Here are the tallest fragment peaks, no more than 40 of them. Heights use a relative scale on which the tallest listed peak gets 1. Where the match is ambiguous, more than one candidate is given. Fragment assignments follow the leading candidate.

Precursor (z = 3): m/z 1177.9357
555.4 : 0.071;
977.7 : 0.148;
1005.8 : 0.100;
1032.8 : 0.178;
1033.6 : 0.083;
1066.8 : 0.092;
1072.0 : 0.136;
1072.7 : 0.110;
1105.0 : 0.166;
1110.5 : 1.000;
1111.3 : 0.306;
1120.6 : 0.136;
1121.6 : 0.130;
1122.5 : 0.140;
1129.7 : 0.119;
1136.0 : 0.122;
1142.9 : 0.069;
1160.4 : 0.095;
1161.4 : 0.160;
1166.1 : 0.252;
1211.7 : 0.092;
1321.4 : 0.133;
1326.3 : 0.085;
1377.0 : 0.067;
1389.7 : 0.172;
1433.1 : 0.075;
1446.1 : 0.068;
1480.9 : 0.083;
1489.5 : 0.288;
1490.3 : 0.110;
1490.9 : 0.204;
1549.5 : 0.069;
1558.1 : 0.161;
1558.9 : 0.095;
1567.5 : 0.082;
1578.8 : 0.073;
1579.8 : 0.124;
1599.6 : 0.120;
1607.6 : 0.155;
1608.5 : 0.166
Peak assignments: y5 = 555.4; y11 = 1211.7; y18++ = 977.7; y21++ = 1142.9; y26++ = 1446.1; b10 = 1005.8; b11 = 1120.6; b15 = 1578.8; b20++ = 1032.8; b22++ = 1161.4; b27++ = 1433.1; b28++ = 1489.5; b30++ = 1607.6; b30+++ = 1072.0; b31+++ = 1110.5; b29++ or y28-H2O++ = 1558.1
First choice: GITGALELHLDKTNDAIADDEKNNTTLIHVN(+0.98)GK (uncertain); alternatively GITGALELHLDKTNDAIADDEKN(+0.98)NTTLIHVNGK (outside chance); alternatively GITGALELHLDKTNDAIADDEKNN(+0.98)TTLIHVNGK (outside chance)

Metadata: The study's record names Bathymodiolus thermophilus and Bathymodiolus azoricus. Sample conditions: material: gill tissue. Proteins were cut into peptides with trypsin. Fragment masses are of low resolution, good to about 0.5 m/z.